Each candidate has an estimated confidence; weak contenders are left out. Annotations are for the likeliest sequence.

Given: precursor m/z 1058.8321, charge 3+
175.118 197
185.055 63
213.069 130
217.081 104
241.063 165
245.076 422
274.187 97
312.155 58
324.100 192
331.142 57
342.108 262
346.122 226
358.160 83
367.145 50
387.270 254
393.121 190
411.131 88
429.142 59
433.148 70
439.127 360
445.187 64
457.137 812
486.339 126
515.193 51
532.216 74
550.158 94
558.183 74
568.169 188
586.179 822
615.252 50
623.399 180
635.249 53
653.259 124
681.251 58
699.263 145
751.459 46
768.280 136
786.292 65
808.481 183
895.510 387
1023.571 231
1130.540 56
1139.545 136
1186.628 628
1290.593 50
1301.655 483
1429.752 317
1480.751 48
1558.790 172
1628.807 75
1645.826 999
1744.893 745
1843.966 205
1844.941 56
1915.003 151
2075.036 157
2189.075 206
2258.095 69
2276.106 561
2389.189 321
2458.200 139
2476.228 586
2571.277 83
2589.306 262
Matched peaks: 175.118 y1+, 274.187 y2+, 387.270 y3+, 486.339 y4+, 623.399 y5+, 751.459 y6+, 808.481 y7+, 895.510 y8+, 1023.571 y9+, 1186.628 y10+, 1301.655 y11+, 1429.752 y12+, 1558.790 y13+, 1645.826 y14+, 1744.893 y15+, 1843.966 y16+, 1915.003 y17+, 2075.036 y18+, 2189.075 y19+, 2276.106 y20+, 2389.189 y21+, 2476.228 y22+, 2589.306 y23+, 241.063 b2+, 342.108 b3+, 457.137 b4+, 586.179 b5+, 699.263 b6+, 786.292 b7+, 1628.807 y14-NH3+, 2258.095 y20-H2O+, 2458.200 y22-H2O+, 2571.277 y23-H2O+, 324.100 b3-H2O+, 439.127 b4-H2O+, 568.169 b5-H2O+, 681.251 b6-H2O+, 768.280 b7-H2O+, 213.069 a2+, 429.142 a4+, 558.183 a5+, 217.081 int. TD, 245.076 int. DE, 331.142 int. C[+57.0215]AV, 346.122 int. TDE, 358.160 int. DEL, 433.148 int. SNC[+57.0215]A, 445.187 int. NC[+57.0215]AV
Peptide candidates:
1. C[+39.9949]PTDELSLSNC[+57.0215]AVVSEKDYQSGQHVIVR (fair, 75%)
2. none of these (speculative, 25%)
Precursor neutral mass: 3173.474 Da

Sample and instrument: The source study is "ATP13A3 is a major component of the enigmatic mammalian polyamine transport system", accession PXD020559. Taxonomy: Cricetulus griseus. Sample details: strain: CHO cells; material: cells; extract: membrane fraction. The digesting enzyme was trypsin. Data acquired on Q Exactive HF. The software merged each recognised isotope cluster into one peak at charge 1.